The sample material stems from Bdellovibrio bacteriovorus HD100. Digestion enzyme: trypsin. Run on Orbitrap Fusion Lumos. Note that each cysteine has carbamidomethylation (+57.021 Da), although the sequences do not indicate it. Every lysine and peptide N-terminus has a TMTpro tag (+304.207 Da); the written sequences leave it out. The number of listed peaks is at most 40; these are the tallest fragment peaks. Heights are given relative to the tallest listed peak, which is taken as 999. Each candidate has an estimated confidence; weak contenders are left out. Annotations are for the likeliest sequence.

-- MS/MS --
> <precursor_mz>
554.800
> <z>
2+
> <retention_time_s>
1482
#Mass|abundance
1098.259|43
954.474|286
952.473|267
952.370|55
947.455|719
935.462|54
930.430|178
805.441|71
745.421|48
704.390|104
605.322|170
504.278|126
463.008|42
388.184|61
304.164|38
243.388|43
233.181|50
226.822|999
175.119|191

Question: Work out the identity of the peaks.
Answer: 175.12 [y1], 304.16 [y2], 388.18 [y3-NH3], 504.28 [y4], 605.32 [b3], 704.39 [b4], 805.44 [b5]

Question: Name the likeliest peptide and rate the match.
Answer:
1) NGEVTER [0.98]